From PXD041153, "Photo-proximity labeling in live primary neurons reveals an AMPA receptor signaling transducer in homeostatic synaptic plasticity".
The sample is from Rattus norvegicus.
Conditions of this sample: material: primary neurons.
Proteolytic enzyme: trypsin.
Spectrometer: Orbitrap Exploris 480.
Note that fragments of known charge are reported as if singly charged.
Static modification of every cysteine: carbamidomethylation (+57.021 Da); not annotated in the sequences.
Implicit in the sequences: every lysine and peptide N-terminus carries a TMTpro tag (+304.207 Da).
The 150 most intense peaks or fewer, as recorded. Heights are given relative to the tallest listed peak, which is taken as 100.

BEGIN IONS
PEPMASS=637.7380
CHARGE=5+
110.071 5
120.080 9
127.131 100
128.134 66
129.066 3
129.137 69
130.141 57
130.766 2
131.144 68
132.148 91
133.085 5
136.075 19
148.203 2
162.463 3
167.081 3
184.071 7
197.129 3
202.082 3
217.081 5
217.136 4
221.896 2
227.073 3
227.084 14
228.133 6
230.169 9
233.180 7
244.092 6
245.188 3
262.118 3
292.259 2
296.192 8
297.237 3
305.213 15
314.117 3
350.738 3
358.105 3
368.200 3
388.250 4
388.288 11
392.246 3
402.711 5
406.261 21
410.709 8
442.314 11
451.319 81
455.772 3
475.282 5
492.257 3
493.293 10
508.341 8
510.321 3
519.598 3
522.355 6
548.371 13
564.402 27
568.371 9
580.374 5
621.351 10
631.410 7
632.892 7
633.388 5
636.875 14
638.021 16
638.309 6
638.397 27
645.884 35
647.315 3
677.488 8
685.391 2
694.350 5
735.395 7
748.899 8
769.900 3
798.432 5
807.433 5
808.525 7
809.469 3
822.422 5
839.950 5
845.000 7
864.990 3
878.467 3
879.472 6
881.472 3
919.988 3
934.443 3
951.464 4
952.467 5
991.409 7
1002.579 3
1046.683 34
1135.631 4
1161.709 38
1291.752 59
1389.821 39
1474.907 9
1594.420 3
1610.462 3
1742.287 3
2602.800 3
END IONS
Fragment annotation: 451.32 = y1 +K, 442.31 = y2^2+ +K, 1046.68 = y3 +Y, 1161.71 = y4 +D, 645.88 = y5^2+ +E, 1389.82 = y6 +V, 809.47 = y8^2+ +DL, 406.26 = b1 +T, 493.29 = b2 +S, 621.35 = b3 +Q, 735.40 = b4 +N, 822.42 = b5 +S, 951.46 = b6 +E, 864.99 = y9-NH3^2+, 475.28 = b2-H2O, 934.44 = b6-NH3, 184.07 = internal-NS-H2O, 202.08 = internal-NS, 217.08 = internal-SE, 228.13 = internal-LN, 244.09 = internal-QD, 136.08 = imm Y, 305.21 = tag ion, 127.13 = reporter, 128.13 = reporter, 129.14 = reporter, 130.14 = reporter, 131.14 = reporter, 132.15 = reporter
Proposed peptide: TSQNSELNNM(+15.99)QDLVEDYKK
Conf.: 99%
Other candidates: n/a
Formula: C117[13C]21H225N29[15N]6O47S | Matched intensity: 64% | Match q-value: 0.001 | From protein: Keratin, type II cytoskeletal 2 epidermal (KRT2, P35908) | Location: 248-266 | Order taken from the database: L7-Q11, D12-L13